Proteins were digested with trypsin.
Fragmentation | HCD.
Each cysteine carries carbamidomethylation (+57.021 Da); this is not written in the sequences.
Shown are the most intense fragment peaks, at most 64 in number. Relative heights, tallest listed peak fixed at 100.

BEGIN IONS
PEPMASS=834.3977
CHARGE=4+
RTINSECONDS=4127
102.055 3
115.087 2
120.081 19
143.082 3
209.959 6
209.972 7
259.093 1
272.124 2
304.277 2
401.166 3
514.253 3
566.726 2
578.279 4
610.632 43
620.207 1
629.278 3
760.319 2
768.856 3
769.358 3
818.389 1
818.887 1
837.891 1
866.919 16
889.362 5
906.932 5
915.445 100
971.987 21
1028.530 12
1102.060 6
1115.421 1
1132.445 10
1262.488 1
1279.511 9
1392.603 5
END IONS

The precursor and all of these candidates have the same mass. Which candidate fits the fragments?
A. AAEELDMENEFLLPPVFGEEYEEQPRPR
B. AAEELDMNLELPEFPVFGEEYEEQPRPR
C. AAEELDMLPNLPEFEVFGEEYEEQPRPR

The answer is A. b and y ions matched in the spectrum: 19 for A, 10 for B and 8 for C.

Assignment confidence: almost certain
Marked peaks: 768.856 y12(2+); 818.389 y13(2+) +V; 866.919 y14(2+) +P; 578.279 y14(3+); 915.445 y15(2+) +P; 610.632 y15(3+); 971.987 y16(2+) +L; 1028.530 y17(2+) +L; 1102.060 y18(2+) +F; 143.082 b2 +AA; 272.124 b3 +E; 401.166 b4 +E; 514.253 b5 +L; 629.278 b6 +D; 760.319 b7 +M; 889.362 b8 +E; 1132.445 b10 +NE; 1279.511 b11 +F; 1392.603 b12 +L; 906.932 y15-NH3(2+); 1115.421 b10-NH3; 1262.488 b11-NH3; 115.087 a2; 259.093 internal EE; 102.055 immonium E; 120.081 immonium F; 769.358 y12(2+) M+1; 818.887 y13(2+) M+1